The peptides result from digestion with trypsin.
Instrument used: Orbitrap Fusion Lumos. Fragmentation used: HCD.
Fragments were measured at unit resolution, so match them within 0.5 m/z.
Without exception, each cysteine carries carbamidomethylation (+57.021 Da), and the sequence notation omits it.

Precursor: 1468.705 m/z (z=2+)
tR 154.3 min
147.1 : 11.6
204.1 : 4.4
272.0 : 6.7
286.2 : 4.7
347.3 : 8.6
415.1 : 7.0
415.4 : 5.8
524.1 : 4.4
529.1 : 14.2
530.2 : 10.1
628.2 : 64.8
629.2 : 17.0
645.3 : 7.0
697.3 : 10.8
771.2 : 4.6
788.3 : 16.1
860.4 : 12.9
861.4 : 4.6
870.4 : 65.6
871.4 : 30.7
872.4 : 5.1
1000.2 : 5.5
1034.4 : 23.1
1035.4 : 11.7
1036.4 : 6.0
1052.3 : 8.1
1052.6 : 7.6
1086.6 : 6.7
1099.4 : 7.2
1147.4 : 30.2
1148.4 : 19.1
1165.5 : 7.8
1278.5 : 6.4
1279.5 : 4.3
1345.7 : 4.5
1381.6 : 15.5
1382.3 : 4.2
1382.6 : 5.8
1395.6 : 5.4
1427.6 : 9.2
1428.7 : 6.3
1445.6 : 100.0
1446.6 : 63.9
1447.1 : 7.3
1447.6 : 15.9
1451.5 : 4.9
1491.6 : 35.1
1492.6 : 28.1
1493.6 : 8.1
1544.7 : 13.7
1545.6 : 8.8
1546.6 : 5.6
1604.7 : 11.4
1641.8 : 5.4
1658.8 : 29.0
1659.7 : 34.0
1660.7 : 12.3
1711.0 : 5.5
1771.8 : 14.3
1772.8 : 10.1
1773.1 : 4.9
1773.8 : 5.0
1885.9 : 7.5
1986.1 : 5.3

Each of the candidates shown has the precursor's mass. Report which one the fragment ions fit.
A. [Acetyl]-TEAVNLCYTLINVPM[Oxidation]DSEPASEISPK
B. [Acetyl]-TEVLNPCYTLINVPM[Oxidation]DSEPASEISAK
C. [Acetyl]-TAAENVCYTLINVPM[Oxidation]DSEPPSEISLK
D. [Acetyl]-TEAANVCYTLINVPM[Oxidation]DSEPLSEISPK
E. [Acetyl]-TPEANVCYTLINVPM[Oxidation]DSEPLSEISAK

Select C ([Acetyl]-TAAENVCYTLINVPM[Oxidation]DSEPPSEISLK).

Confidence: firm
Marked peaks: 147.1 is y1, 347.3 is y3, 870.4 is y8, 1086.6 is y10, 1445.6 is y13, 1544.7 is y14, 1658.8 is y15, 1771.8 is y16, 1986.1 is y18, 286.2 is b3, 415.1 is b4, 529.1 is b5, 628.2 is b6, 788.3 is b7, 1052.3 is b9, 1165.5 is b10, 1278.5 is b11, 1491.6 is b13, 1427.6 is y13-18, 1641.8 is y15-17, 771.2 is b7-17, 1034.4 is b9-18, 1147.4 is b10-18, 629.2 is b6+i, 871.4 is y8+i, 1279.5 is b11+i, 1446.6 is y13+i, 1492.6 is b13+i, 1545.6 is y14+i, 1659.7 is y15+i, 1772.8 is y16+i